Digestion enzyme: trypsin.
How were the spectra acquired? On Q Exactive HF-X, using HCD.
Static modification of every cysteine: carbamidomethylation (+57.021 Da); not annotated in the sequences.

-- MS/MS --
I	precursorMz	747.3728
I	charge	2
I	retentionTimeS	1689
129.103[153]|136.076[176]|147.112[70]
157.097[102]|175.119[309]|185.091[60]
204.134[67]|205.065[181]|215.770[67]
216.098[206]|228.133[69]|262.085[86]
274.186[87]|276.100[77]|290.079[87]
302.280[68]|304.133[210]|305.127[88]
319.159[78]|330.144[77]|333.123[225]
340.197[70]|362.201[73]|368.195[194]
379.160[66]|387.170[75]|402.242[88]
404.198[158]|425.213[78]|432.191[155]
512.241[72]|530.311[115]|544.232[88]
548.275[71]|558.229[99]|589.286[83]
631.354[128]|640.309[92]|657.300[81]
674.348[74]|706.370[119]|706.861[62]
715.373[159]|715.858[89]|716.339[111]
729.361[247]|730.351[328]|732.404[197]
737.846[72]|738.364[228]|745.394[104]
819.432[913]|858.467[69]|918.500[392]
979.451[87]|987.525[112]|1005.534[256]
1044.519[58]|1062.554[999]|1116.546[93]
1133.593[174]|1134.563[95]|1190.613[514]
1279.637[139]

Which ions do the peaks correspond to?
- 175.119: y1+ +R
- 274.186: y2+ +V
- 402.242: y3+ +Q
- 631.354: y5+ +TQ
- 732.404: y6+ +T
- 819.432: y7+ +S
- 918.500: y8+ +V
- 1005.534: y9+ +S
- 1062.554: y10+ +G
- 1133.593: y11+ +A
- 1190.613: y12+ +G
- 157.097: b2+ +VG
- 304.133: b3+ +M[Oxidation]
- 432.191: b5+ +GA
- 715.373: y6-NH3+
- 987.525: y9-H2O+
- 368.195: b5-CH4SO+
- 425.213: b6-CH4SO+
- 558.229: b7-H2O+
- 657.300: b8-H2O+
- 129.103: a2+
- 404.198: a5+
- 738.364: prec-H2O++
- 205.065: int(GM[Oxidation])
- 216.098: int(AGS)
- 228.133: int(QV)
- 262.085: int(GM[Oxidation]G)
- 276.100: int(M[Oxidation]GA)
- 333.123: int(GM[Oxidation]GA)

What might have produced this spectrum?
VGM[Oxidation]GAGSVSTTQQVR
Match confidence: 0.99

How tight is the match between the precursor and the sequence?
Compared with the calculated m/z (747.3725), the error amounts to +0.4 ppm.

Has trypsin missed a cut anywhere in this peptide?
There are none.